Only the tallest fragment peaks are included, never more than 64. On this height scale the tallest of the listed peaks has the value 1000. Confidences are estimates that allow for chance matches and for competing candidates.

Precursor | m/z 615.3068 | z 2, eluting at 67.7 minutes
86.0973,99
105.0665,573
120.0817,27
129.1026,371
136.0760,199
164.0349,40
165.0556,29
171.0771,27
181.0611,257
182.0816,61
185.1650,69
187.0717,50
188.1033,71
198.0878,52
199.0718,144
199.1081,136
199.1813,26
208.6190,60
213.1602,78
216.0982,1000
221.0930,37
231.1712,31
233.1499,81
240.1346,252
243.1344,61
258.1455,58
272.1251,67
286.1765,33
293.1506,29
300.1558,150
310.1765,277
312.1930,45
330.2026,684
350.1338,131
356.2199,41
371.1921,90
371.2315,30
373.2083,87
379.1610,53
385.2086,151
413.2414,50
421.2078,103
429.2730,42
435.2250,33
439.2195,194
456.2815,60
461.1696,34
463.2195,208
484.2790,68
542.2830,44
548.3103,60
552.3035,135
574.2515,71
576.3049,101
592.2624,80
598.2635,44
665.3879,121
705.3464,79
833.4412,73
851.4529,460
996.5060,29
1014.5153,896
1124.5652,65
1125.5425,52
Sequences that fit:
  SQYGELIEKY (prob. 99%)
Theoretical neutral mass: 1228.5976 Da | Error: +1.2 ppm | Intensity explained: 58% | Bonds covered: 7 of 9 | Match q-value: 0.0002 | Protein match: UMP-CMP kinase (CMPK1, P30085) | Protein positions: 47-56 | Protein's organism: Homo sapiens | Neutral mass: 1228.599 Da | Residues the ladder does not order: S1-Q2, G4-E5
Peak assignments: imm. L/I (86.0973), imm. Y (136.0760), y1 (182.0816), internal GE (187.0717), a2 (188.1033), b2-H2O (198.0878), b2-NH3 (199.0718), b2 (216.0982), internal YG (221.0930), internal EK-H2O (240.1346), internal EL (243.1344), internal EK (258.1455), y2-NH3 (293.1506), internal GEL (300.1558), y2 (310.1765), internal YGE (350.1338), internal ELI (356.2199), internal IEK (371.2315), b3 (379.1610), internal GELI (413.2414), y3-H2O (421.2078), y3 (439.2195), internal YGEL (463.2195), y4 (552.3035), y5 (665.3879), y7-H2O (833.4412), y7 (851.4529), y8-H2O (996.5060), y8 (1014.5153), y9-H2O (1124.5652), y9-NH3 (1125.5425)

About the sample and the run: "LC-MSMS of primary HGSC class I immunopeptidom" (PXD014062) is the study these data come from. Taxon: Homo sapiens. Recorded for this sample: material: ovarian tumor tissue; clinical group: high-grade serous ovarian carcinoma; extract: MHC class I immunoprecipitated peptides (W6/32). A protease was not used on the sample before the peptides were measured. The mass spectrometer was Q Exactive HF.